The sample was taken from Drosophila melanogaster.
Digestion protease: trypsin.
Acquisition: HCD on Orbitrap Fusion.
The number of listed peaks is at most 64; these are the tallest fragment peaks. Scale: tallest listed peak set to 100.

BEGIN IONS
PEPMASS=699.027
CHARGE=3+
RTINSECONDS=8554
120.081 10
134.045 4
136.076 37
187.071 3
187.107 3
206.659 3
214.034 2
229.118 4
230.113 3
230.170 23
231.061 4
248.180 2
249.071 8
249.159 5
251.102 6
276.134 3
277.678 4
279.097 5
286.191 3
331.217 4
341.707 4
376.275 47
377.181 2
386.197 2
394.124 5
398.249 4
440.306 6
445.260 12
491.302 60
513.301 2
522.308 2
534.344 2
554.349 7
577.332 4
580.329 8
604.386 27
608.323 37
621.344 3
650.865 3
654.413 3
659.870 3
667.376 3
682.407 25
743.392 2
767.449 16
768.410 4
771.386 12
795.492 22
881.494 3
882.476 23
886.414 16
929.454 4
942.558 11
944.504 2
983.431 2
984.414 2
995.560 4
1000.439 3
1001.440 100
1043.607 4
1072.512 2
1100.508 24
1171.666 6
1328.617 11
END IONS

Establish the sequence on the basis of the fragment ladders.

The precursor appears at m/z 699.027 with charge 3+; its neutral mass is 2094.059 Da.

y series, C-terminal end first, starting from the mass of water plus a proton (19.018):
y1 376.275: +357.257 = K(+229.16)
y2 491.302: +115.027 = D
y3 604.386: +113.084 = L/I
y4 767.449: +163.063 = Y
y5 882.476: +115.027 = D
y6 995.560: +113.084 = L/I
Gap from the last y ion to MH+: 1099.51 = an unassigned stretch

b series, N-terminal end first, starting from the mass of a proton (1.007):
b1 331.217: +330.210 = T with the terminal +229.16
b2 445.260: +114.043 = N
b3 608.323: +163.063 = Y
b4 771.386: +163.063 = Y
b5 886.414: +115.028 = D
b6 1001.440: +115.026 = D
b7 1100.508: +99.068 = V
b9 1328.617: +228.109 = a gap, perhaps D + L/I, or E + V, or M + P

The matching peptide is [TMT6plex]-TNYYDDVIDYIDK[TMT6plex]; 2094.056 Da is its calculated mass. The ladders do not distinguish L from I.

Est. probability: 0.99
Fragment annotation: 376.275 [y1], 491.302 [y2], 604.386 [y3], 767.449 [y4], 882.476 [y5], 995.560 [y6], 331.217 [b1], 445.260 [b2], 608.323 [b3], 771.386 [b4], 886.414 [b5], 1001.440 [b6], 1100.508 [b7], 1328.617 [b9], 983.431 [b6-H2O], 984.414 [b6-NH3], 580.329 [a3], 743.392 [a4], 1072.512 [a7], 229.118 [int ID], 231.061 [int DD], 251.102 [int YD-CO], 279.097 [int YD], 394.124 [int YDD], 136.076 [immonium Y], 230.170 [intact tag]